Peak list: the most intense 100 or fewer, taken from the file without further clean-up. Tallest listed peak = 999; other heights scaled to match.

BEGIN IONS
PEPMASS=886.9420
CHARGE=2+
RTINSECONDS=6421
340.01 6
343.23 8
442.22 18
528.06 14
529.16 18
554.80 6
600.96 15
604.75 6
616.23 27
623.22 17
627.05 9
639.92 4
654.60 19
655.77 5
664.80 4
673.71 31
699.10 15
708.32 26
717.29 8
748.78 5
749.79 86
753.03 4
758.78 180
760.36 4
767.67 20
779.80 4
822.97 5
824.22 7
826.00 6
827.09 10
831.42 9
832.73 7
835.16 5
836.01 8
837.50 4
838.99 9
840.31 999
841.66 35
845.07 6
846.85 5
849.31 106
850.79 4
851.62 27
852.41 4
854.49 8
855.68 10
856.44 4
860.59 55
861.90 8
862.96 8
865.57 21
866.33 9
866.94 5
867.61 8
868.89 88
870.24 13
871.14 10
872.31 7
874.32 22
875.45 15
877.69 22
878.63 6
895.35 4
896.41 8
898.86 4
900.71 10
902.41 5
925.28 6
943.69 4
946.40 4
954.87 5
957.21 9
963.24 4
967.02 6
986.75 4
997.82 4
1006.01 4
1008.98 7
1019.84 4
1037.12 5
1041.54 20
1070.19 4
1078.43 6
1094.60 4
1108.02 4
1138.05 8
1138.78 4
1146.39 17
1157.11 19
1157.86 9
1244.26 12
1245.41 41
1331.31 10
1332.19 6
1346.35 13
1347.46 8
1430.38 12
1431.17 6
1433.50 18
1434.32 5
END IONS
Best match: (tmt)-LVSSPC(cam)C(cam)IVTSTYG
Estimated confidence: 90%
Runners-up: none found
Molecular formula: C73[13C]4H126N17[15N]O25S2 | Calculated monoisotopic mass: 1771.8687 Da | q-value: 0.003 | Source protein: Heat shock protein HSP 90-beta (Hsp90ab1, P11499) | Location: 584-597 | Order taken from the database: L1-S4, P5-V9, T10-G14
Assignments:
616.23: b4
1245.41: b9
877.69: p-H2O^2

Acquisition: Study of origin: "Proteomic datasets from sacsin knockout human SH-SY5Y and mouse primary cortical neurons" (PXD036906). The origin of the sample is Mus musculus. For digestion, trypsin was used. Fragmentation mode: CID. Fragment m/z values are accurate only to about 0.5.